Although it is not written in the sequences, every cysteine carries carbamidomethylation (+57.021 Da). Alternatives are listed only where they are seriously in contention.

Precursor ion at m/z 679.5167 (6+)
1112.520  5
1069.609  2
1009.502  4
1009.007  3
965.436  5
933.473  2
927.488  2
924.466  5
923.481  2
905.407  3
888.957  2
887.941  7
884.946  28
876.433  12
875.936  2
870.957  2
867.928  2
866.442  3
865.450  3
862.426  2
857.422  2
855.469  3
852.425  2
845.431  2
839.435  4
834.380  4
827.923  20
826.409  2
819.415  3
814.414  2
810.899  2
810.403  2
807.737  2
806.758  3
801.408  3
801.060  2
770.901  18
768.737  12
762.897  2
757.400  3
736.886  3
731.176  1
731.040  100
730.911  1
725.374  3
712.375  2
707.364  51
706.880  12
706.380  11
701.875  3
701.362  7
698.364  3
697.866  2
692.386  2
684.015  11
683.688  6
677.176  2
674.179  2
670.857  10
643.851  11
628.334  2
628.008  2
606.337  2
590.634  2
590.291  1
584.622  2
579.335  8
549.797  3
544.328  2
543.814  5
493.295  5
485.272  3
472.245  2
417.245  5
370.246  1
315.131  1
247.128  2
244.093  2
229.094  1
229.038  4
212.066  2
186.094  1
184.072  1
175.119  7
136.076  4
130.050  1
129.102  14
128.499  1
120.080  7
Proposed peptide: KLQDETNLRLEAENNLAAYRQEADEATLARLDLER, probability 0.99
PTMs: none
Chemical formula: C171H283N53O62
Matched intensity: 73%
Bonds covered: 22 of 34
Species: Homo sapiens
Order taken from the database: K1-Q3, E5-R9, Y19-R20, L28-D32, L33-E34
Peak labels: Y immonium 136.08, y1 175.12, int. NN 229.09, int. QD 244.09, int. AEN 315.13, b3 370.25, y3 417.25, b4 485.27, y8²⁺ 493.30, y9²⁺ 543.81, b9²⁺ 549.80, y10²⁺ 579.34, b15³⁺ 590.29, b10²⁺ 606.34, y5-NH3 628.33, y11²⁺ 643.85, b11²⁺ 670.86, y17³⁺ 683.69, b12-NH3²⁺ 697.87, b12-NH3²⁺ M+1 698.36, y12²⁺ 701.36, b12²⁺ 706.38, b12²⁺ M+1 706.88, y18³⁺ 707.36, y19³⁺ 731.04, y13²⁺ 736.89, y20³⁺ 768.74, b13²⁺ 770.90, y14²⁺ 801.41, y21³⁺ 806.76, b14-NH3²⁺ 819.42, b14²⁺ 827.92, y7-NH3 855.47, y15²⁺ 865.45, b15-H2O²⁺ 875.94, b15-NH3²⁺ 876.43, b15²⁺ 884.95, b8-H2O 924.47, y9-NH3 1069.61

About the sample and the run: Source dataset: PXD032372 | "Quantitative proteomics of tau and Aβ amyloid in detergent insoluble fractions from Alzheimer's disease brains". Taxonomy: Homo sapiens. Digestion: Lys-N. Instrument: Orbitrap Eclipse, HCD.